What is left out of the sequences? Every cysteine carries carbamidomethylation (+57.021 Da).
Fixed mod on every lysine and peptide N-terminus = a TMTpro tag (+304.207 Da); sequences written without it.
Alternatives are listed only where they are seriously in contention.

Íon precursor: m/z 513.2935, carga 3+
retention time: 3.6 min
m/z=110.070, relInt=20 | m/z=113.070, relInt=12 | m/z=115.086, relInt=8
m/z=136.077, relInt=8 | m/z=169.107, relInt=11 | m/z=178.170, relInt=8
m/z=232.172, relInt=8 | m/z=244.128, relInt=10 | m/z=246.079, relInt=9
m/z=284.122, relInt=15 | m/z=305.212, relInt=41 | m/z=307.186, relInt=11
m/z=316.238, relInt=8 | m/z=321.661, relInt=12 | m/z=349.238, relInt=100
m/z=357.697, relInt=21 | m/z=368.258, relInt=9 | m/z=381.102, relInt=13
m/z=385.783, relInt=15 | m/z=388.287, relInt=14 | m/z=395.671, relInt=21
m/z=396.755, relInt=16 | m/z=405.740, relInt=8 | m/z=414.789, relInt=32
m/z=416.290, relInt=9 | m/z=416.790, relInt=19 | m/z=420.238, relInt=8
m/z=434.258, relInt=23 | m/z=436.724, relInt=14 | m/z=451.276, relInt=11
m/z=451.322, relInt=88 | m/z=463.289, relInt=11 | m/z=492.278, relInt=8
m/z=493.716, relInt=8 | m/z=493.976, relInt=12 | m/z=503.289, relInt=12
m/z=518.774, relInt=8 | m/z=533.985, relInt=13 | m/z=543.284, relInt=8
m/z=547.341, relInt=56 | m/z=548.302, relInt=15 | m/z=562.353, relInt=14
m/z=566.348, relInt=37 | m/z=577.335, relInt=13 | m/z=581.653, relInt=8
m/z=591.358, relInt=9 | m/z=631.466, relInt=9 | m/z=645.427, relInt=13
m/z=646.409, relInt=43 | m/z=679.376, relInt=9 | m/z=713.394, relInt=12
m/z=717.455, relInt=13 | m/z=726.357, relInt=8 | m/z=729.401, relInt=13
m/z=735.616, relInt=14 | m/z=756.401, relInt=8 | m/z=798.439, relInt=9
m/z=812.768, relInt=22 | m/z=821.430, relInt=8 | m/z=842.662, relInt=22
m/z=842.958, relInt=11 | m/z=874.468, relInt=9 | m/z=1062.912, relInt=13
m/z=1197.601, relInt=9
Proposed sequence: ELVASGEN[Ammonia-loss]K, weak, 55%
Neutral mass: 1536.859 Da
Labelled peaks:
y1: 451.32
b2: 547.34
b3: 646.41
tag ion: 305.21
b1: 434.26
b4: 717.46
y6-H2O: 874.47
y5: 821.43

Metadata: Biological source: Homo sapiens. Digestion: trypsin. MS instrument: Orbitrap Astral | fragmentation: HCD.